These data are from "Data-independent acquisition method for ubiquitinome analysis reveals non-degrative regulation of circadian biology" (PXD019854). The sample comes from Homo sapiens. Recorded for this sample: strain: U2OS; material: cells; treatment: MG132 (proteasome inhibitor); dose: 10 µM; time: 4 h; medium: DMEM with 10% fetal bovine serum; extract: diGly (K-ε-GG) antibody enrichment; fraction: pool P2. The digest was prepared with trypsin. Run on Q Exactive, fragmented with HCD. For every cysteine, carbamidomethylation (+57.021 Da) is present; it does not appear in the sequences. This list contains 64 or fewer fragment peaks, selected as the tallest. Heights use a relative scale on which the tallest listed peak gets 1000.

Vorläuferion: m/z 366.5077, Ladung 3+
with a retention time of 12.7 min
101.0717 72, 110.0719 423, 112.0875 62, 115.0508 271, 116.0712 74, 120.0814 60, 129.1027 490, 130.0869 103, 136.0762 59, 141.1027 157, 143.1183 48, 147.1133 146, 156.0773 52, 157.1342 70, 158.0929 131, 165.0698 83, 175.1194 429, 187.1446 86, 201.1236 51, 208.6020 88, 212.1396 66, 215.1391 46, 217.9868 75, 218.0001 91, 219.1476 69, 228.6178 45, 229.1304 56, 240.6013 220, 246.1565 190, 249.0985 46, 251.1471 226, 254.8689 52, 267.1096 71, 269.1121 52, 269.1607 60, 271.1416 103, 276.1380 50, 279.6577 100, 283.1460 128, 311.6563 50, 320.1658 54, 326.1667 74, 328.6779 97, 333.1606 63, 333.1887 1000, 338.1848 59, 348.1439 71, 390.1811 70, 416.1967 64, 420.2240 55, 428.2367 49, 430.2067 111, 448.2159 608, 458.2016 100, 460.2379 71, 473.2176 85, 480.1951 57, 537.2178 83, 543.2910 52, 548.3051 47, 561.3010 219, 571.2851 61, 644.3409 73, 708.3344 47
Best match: M(ox)K(gg)M(ox)IDSAR
Probability: 99%
Alternative assignments: nothing close
Mods: oxidation on M1, a diglycine remnant of ubiquitin on K2 and oxidation on M3 | Molecular formula: C42H76N14O16S2 | Theoretical neutral mass: 1096.5005 Da | Precursor error: +0.7 ppm | Share of listed intensity explained: 41% | Bonds covered: 6 of 7 | Residues whose order the peaks leave open: M1-K2
Fragment ions:
| m/z | ion |
|---|---|
| 112.0875 | R-NH3 immonium |
| 158.0929 | y1-NH3 |
| 175.1194 | y1 |
| 229.1304 | y2-NH3 |
| 246.1565 | y2 |
| 269.1121 | b3++ |
| 333.1887 | y3 |
| 390.1811 | b2 |
| 430.2067 | y4-H2O |
| 448.2159 | y4 |
| 473.2176 | b3-CH4SO |
| 537.2178 | b3 |
| 543.2910 | y5-H2O |
| 561.3010 | y5 |
| 644.3409 | y6-CH4SO |
| 708.3344 | y6 |